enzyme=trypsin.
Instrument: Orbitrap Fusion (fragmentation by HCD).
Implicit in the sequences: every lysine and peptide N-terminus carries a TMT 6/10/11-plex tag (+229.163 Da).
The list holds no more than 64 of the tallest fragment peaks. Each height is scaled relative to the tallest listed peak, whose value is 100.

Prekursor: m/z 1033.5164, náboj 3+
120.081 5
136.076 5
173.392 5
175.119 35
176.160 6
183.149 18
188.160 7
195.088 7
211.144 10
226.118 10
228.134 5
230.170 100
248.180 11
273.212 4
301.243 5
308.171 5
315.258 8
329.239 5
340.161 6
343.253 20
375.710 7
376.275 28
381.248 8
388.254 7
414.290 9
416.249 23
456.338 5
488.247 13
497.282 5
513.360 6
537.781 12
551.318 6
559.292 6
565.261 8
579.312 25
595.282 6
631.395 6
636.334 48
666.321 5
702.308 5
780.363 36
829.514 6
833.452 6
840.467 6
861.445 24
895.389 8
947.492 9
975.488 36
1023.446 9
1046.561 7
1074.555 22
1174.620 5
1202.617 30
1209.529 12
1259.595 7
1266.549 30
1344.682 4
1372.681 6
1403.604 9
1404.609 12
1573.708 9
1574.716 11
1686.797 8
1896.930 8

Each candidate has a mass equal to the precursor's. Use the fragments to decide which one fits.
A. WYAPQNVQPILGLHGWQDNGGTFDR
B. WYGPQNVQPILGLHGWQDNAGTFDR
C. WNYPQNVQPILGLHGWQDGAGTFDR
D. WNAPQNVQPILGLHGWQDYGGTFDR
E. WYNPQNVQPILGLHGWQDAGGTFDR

WYGPQNVQPILGLHGWQDNAGTFDR, candidate B.

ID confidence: 0.99
Fragment assignments: y1 = 175.119, y5 = 595.282, y6 = 666.321, y7 = 780.363, y8 = 895.389, y9 = 1023.446, y10 = 1209.529, y11 = 1266.549, y12 = 1403.604, y12++ = 702.308, y14 = 1573.708, y15 = 1686.797, y17 = 1896.930, b1 = 416.249, b2 = 579.312, b3 = 636.334, b5 = 861.445, b6 = 975.488, b7 = 1074.555, b8 = 1202.617, a1 = 388.254, a2 = 551.318, a5 = 833.452, a6 = 947.492, a7 = 1046.561, a8 = 1174.620, int PI-CO = 183.149, int HG = 195.088, int PI = 211.144, int PQ = 226.118, int VQ = 228.134, int GLH = 308.171, int PQN = 340.161, int PILG = 381.248, int PILGLH = 631.395, Imm-F = 120.081, Imm-Y = 136.076, tag ion = 230.170, y12 iso1 = 1404.609, y14 iso1 = 1574.716